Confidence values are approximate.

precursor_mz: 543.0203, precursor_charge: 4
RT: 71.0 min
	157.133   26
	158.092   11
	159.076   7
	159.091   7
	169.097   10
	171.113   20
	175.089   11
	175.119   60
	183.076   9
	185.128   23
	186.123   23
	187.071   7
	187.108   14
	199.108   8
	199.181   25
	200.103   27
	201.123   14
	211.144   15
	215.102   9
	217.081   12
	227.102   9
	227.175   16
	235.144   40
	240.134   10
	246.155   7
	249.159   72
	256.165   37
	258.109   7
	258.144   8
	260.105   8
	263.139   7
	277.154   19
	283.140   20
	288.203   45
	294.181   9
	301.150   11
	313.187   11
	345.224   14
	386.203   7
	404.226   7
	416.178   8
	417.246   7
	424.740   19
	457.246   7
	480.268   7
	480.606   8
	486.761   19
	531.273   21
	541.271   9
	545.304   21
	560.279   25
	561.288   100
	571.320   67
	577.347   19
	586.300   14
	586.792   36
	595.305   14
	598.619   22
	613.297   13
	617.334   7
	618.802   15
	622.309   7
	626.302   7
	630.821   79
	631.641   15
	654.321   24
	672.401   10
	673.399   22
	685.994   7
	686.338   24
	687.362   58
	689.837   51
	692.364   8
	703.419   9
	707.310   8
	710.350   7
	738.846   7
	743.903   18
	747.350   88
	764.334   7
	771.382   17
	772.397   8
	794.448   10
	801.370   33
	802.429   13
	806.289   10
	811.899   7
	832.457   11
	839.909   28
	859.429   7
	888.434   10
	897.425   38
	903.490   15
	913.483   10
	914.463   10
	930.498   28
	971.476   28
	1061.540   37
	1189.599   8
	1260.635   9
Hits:
#1 IYVDGKDAADTGDRDAFLAR | 0.99
Chemical formula: C93H145N27O33
Monoisotopic mass: 2168.0498 Da
Error: +1.1 ppm
Cleavages seen: 14 of 19
Protein: ABC transporter, ATP-binding protein (SPO2672, Q5LQ24)
Protein positions: 58-77
Residues whose order the peaks leave open: T11-D13, R14-D15, A16-L18
Interpreted peaks:
175.12	y1
246.16	y2
577.35	y5
424.74	y7 2+
561.29	y10 2+
618.80	y11 2+
654.32	y12 2+
689.84	y13 2+
747.35	y14 2+
541.27	y15 3+
839.91	y16 2+
560.28	y16 3+
897.43	y17 2+
598.62	y17 3+
631.64	y18 3+
685.99	y19 3+
277.15	b2
158.09	y1-NH3
738.85	y14-NH3 2+
249.16	a2
258.11	internal-DAA
301.15	internal-DGK
386.20	internal-KDAA
416.18	internal-DGKD

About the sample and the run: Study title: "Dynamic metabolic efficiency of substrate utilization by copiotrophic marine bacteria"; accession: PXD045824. Organisms in this study: Alteromonas macleodii and Ruegeria pomeroyi DSS-3. The sample: strain: DSS-3; material: cells; medium: glucose + acetate. Proteolytic enzyme: trypsin. Data were collected on Orbitrap Fusion.